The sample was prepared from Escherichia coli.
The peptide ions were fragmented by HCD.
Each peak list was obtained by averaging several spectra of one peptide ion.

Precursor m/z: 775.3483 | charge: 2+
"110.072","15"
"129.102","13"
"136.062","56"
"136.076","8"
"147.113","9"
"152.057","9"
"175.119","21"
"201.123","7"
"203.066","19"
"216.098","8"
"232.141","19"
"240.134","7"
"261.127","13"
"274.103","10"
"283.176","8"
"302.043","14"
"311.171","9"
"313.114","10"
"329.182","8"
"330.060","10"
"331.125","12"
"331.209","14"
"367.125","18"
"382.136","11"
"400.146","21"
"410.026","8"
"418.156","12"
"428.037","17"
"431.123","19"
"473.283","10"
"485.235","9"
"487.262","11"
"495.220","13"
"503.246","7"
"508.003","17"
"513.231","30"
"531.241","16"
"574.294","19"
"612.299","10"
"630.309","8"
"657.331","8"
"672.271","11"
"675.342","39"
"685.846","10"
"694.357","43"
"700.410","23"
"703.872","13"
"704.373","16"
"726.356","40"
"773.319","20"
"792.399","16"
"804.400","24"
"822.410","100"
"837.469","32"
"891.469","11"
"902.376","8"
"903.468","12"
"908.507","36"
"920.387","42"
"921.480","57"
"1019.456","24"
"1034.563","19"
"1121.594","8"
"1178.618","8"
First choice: SDAGSLVFTSSS(ph)VGR
Probability: 55%
Other contenders: SDAGSLVFTSS(ph)SVGR, 35%; SDAGSLVFTS(ph)SSVGR, 5%
Protein: Uncharacterized oxidoreductase YciK (yciK, P31808) | Protein positions: 142-156 | Organism: Escherichia coli
Explained peaks for the first candidate: y1+ (175.119), internal-SL (201.123), b2+ (203.066), internal-AGS (216.098), y2+ (232.141), b3+ (274.103), b4-H2O+ (313.114), internal-AGSL (329.182), b4+ (331.125), y3+ (331.209), b5-H2O+ (400.146), b5+ (418.156), y5-H3PO4+ (487.262), a6+ (503.246), b6-H2O+ (513.231), b6+ (531.241), y6-H3PO4+ (574.294), b7-H2O+ (612.299), b7+ (630.309), y6+ (672.271), y7-H3PO4+ (675.342), parent-H3PO4++ (726.356), y7+ (773.319), y8-H3PO4+ (822.410), y8-H2O+ (902.376), y8+ (920.387), y9-H3PO4+ (921.480), y9+ (1019.456), y10-H3PO4+ (1034.563), y11-H3PO4+ (1121.594), y12-H3PO4+ (1178.618)